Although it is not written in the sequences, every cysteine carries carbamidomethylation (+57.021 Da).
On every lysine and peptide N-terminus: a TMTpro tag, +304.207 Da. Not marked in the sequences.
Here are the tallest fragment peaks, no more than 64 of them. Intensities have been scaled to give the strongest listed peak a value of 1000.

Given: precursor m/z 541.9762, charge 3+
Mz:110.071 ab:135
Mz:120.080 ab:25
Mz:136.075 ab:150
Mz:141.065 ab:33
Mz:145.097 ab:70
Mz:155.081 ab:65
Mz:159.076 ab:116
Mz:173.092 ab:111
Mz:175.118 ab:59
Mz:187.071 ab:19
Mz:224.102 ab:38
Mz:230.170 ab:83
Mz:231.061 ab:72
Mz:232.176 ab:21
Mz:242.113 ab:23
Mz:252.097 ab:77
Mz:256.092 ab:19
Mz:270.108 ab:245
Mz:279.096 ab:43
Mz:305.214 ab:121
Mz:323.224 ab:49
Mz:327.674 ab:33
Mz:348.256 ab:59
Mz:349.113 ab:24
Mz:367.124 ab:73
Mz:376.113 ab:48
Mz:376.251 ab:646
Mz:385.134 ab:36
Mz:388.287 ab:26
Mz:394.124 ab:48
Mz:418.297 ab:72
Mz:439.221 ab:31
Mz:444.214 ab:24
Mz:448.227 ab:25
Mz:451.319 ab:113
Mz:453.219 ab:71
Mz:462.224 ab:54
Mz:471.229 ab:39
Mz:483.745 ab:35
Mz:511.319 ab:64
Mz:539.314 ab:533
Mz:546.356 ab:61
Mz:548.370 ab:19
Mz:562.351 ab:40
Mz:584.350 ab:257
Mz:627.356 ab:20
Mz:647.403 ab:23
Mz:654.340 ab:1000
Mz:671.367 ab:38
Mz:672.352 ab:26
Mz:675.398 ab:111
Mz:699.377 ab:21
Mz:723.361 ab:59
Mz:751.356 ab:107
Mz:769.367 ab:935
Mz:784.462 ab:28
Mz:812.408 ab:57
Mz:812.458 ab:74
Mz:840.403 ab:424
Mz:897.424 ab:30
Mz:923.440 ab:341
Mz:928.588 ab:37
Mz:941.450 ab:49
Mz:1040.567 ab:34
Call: LQEHLDPALQR
Estimated confidence: 90%
Modifications: only the fixed ones
Calculated monoisotopic mass: 1622.9065 Da
Error: +0.2 ppm
Intensity explained: 13%
From protein: Bifunctional polynucleotide phosphatase/kinase (Pnkp, Q9JLV6)
Position in protein: 504-514
Species: Mus musculus
Neutral mass: 1622.907 Da
Residues the ladder does not order: P7-Q10
Peak annotations: {"584.350": "y5", "110.071": "Imm-H", "305.214": "intact tag", "675.398": "b3", "812.458": "b4", "418.297": "b1", "546.356": "b2", "175.118": "y1", "1040.567": "b6", "784.462": "a4", "647.403": "a3", "699.377": "y6"}

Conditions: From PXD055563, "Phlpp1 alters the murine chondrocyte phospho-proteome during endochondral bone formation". The sample originates from Mus musculus. Conditions of this sample: material: chondrocytes; extract: total protein (unenriched); fraction: 11. enzyme=trypsin. Recorded on Orbitrap Fusion Lumos.